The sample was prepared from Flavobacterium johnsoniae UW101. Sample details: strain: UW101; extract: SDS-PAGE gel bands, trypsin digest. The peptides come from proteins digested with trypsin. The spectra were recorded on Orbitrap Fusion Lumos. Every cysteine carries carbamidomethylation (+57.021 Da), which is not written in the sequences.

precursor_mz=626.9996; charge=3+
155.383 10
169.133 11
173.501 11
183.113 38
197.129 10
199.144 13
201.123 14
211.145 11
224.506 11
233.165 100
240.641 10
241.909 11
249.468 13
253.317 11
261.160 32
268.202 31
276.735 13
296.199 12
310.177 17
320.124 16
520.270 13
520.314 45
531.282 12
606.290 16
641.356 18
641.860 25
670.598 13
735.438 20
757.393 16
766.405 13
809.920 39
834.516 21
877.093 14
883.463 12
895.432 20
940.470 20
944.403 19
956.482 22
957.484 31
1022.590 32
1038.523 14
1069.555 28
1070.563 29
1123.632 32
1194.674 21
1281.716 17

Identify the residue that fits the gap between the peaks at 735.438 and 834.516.
The interval measures 99.078 and matches valine (V), residue mass 99.068.

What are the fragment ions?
[(310.177, "y2"), (520.314, "y4"), (735.438, "y6"), (834.516, "y7"), (1022.590, "y9"), (1123.632, "y10"), (1194.674, "y11"), (1281.716, "y12"), (641.356, "y12++"), (766.405, "y14++"), (809.920, "y15++"), (883.463, "y16++"), (261.160, "b2"), (757.393, "y14-H2O++"), (233.165, "a2"), (183.113, "TV-H2O internal"), (201.123, "TV internal"), (211.145, "PI internal"), (641.860, "y12++ isotope")]

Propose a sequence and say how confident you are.
* LFSSYSATSTVSKPIYK (prob. 99%)

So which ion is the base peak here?
The ion a2 gives the peak at m/z 233.165; it corresponds to the first 2 residues (LF), charge 1+, minus CO.

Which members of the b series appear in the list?
b2.

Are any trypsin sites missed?
The peptide contains none.

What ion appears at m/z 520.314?
The annotation at m/z 520.314 is y4, which stands for the last 4 residues (PIYK), charge 1+.